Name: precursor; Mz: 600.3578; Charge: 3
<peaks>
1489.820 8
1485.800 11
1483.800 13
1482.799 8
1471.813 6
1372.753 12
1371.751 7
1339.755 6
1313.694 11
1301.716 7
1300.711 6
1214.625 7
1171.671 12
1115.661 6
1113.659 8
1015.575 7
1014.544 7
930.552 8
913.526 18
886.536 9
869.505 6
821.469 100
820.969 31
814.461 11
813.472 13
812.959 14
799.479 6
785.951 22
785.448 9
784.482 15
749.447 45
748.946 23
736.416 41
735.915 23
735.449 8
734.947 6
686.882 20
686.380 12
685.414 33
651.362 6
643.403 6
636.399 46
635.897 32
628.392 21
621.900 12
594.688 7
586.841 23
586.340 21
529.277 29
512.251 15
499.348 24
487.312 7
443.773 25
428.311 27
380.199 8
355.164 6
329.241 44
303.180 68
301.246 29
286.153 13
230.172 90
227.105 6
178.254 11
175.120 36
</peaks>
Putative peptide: [TMT6plex]-VVAEGVEK[TMT6plex]PEQR - very strong, 99%
Mods: a TMT 6/10/11-plex tag on the N-terminus and a TMT 6/10/11-plex tag on K8
Chemical formula: C73[13C]8H137N19[15N]2O24
Error: +9.0 ppm
Bond coverage: 10 of 11
Taxon: Desulfitobacterium hafniense
Observed mass: 1798.052 Da
Peak annotations: y1 175.12; PE internal 227.11; cleaved tag 230.17; y2-NH3 286.15; a1 301.25; y2 303.18; b1 329.24; PEQ internal 355.16; b2 428.31; y5²⁺ 443.77; EK[TMT6plex] internal 487.31; b3 499.35; y4-NH3 512.25; y4 529.28; y8²⁺ 586.34; y8²⁺ isotope 586.84; b4 628.39; b8²⁺ 635.90; b8²⁺ isotope 636.40; GVEK[TMT6plex] internal 643.40; b5 685.41; y10²⁺ 686.38; y11²⁺ 735.92; b10²⁺ 748.95; b6 784.48; y5-NH3 869.51; y5 886.54; b7 913.53; y6 1015.58; y8 1171.67; y9 1300.71; y9 isotope 1301.72; y10 1371.75; y10 isotope 1372.75

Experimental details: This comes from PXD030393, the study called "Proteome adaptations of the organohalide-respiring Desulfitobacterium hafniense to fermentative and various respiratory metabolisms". Material from Desulfitobacterium hafniense DCB-2 was analysed. The sample: strain: DCB-2; material: cells; extract: OFF-Gel peptide fraction; fraction: 03. Enzyme: trypsin. The spectra come from Orbitrap Fusion Lumos, and fragmentation was by HCD.